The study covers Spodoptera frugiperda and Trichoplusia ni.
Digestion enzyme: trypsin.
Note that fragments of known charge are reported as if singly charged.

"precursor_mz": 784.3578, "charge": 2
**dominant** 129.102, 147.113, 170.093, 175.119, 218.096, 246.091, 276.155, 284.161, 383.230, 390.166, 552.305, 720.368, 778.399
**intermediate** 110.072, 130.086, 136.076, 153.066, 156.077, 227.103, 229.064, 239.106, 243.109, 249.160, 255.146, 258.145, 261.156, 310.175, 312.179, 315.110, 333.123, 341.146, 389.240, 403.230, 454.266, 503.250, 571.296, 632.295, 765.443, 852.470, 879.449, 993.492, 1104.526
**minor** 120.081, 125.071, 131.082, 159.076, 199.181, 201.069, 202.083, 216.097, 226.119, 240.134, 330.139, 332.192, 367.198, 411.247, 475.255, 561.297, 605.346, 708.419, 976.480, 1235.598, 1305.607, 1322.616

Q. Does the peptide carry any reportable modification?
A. No, none.

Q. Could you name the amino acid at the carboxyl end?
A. K, lysine.

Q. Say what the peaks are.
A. 129.102 [y1-H2O] | 130.086 [y1-NH3] | 136.076 [immonium Y] | 147.113 [y1] | 202.083 [int(SN)] | 216.097 [int(NT)] | 218.096 [a2] | 227.103 [int(PE)] | 229.064 [b2-NH3] | 243.109 [int(NQ)] | 246.091 [b2] | 258.145 [y2-H2O] | 276.155 [y2] | 315.110 [b3-H2O] | 330.139 [int(SNQ)] | 333.123 [b3] | 389.240 [y3] | 390.166 [int(PEY)] | 503.250 [int(PEYL)] | 552.305 [y4] | 632.295 [int(PEYLE)] | 778.399 [y6] | 879.449 [y7] | 993.492 [y8] | 1104.526 [y9-NH3] | 1235.598 [y10] | 1305.607 [y11-NH3] | 1322.616 [y11]

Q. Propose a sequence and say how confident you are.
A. NMSNQNTPEYLEK (0.99)

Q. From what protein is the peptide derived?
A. Histone deacetylase (LOC118273826, A0A9R0DBA9, Spodoptera frugiperda), residues 349 to 361 (shared; other genes: 1).

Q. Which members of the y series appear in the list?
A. y1, y2, y3, y4, y6, y7, y8, y10 and y11.

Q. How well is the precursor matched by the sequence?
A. The error is +1.7 ppm, given a calculated m/z of 784.3565.

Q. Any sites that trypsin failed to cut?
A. Zero missed sites.